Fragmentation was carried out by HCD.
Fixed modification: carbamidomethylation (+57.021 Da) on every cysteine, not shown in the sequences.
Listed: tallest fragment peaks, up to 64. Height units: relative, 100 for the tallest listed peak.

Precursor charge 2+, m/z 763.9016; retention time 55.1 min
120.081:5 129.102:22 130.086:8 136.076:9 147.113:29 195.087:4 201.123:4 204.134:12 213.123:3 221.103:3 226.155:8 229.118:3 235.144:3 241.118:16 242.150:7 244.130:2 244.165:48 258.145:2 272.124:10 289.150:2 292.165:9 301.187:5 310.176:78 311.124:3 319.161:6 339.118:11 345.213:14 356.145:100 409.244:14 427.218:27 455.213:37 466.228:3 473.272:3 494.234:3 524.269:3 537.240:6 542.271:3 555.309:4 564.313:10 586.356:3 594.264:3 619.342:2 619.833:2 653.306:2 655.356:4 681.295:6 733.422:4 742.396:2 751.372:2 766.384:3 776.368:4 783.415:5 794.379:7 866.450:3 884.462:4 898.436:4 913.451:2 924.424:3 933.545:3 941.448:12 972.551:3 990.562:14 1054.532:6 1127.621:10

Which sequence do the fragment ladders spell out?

Precursor record: m/z 763.9016 | charge 2+ | neutral mass 1525.789 Da.

y ladder, starting at 19.018 for water plus a proton, read from the C-terminus:
y1 147.113: +128.095 = K
y2 244.165: +97.052 = P
y3 345.213: +101.048 = T
y4 473.272: +128.059 = Q
y5 586.356: +113.084 = L/I
y6 733.422: +147.066 = F
y8 933.545: +200.123 = a gap that may be L/I + S, or T + V (this step gives no order)
y9 990.562: +57.017 = G
y10 1127.621: +137.059 = H
Spacing between the final y ion and MH+: 399.17 = an unresolved gap

Stepping through the b ions from the N-terminus, beginning from a proton (1.007):
b2 272.124: +271.117 = a gap that may be D + R (this step gives no order)
b4 537.240: +265.116 = a gap that may be H + Q (this step gives no order)
b5 594.264: +57.024 = G
b6 681.295: +87.031 = S
b7 794.379: +113.084 = L/I
b8 941.448: +147.069 = F
b9 1054.532: +113.084 = L/I

b 272.124 plus y 1127.621 differs from the neutral mass plus two protons by 128.06 = Q

That gives <271.117>QHGSLFLQTPK; these steps do not settle the rest. Leu and Ile weigh the same, so both are written L.

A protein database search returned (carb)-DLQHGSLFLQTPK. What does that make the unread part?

(carb)-DL accounts for the 271.117 gap (calc. 271.117).
Peptide mass: 1525.789 Da (calculated).

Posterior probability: 0.99
What each peak is: 120.081 = Imm-F; 129.102 = y1-H2O; 130.086 = y1-NH3; 147.113 = y1; 226.155 = y2-H2O; 244.130 = a2; 244.165 = y2; 258.145 = GSL internal; 272.124 = b2; 345.213 = y3; 473.272 = y4; 537.240 = b4; 555.309 = y10-H2O++; 564.313 = y10++; 586.356 = y5; 594.264 = b5; 619.342 = y11-H2O++; 619.833 = y11-NH3++; 681.295 = b6; 733.422 = y6; 766.384 = a7; 776.368 = b7-H2O; 794.379 = b7; 913.451 = a8; 924.424 = b8-NH3; 933.545 = y8; 941.448 = b8; 972.551 = y9-H2O; 990.562 = y9; 1054.532 = b9; 1127.621 = y10